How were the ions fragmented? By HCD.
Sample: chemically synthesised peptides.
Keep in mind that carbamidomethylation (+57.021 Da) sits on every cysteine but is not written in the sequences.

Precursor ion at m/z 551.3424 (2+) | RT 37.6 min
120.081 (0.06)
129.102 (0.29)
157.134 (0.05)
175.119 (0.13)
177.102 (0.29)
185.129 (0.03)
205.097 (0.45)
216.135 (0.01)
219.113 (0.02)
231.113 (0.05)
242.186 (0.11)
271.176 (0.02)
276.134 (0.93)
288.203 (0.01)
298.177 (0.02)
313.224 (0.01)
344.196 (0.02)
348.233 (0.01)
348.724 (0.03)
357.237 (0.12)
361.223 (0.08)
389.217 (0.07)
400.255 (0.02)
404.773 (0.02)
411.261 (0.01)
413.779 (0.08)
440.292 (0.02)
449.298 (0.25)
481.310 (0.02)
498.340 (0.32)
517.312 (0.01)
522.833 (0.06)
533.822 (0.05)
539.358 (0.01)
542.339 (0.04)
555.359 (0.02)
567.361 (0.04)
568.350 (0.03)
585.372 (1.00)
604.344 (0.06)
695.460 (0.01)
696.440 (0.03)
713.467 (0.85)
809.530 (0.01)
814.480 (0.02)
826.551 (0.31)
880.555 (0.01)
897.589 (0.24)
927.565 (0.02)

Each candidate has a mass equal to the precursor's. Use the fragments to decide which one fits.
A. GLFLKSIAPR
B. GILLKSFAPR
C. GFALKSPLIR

The answer is C. Counting the matched b and y ions gives 3 for A, 3 for B and 18 for C.

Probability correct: 0.99
Fragment matches:
y1: 175.12
y2: 288.20
y4: 498.34
y5: 585.37
y6: 713.47
y6 2+: 357.24
y7: 826.55
y7 2+: 413.78
y8: 897.59
y8 2+: 449.30
y9 2+: 522.83
b2: 205.10
b3: 276.13
b4: 389.22
b5: 517.31
b6: 604.34
b8: 814.48
b9: 927.57
y2-NH3: 271.18
y4-NH3: 481.31
y5-H2O: 567.36
y5-NH3: 568.35
y6-H2O: 695.46
y6-NH3: 696.44
y6-H2O 2+: 348.23
y6-NH3 2+: 348.72
y7-NH3: 809.53
y7-H2O 2+: 404.77
y8-NH3: 880.56
y8-H2O 2+: 440.29
a2: 177.10
a4: 361.22
parent-H2O 2+: 542.34
internal AL-CO: 157.13
internal AL: 185.13
internal KS: 216.14
internal FA: 219.11
internal LK: 242.19
internal SPL: 298.18
internal ALK: 313.22
internal ALKS: 400.26
internal SPLI: 411.26
imm F: 120.08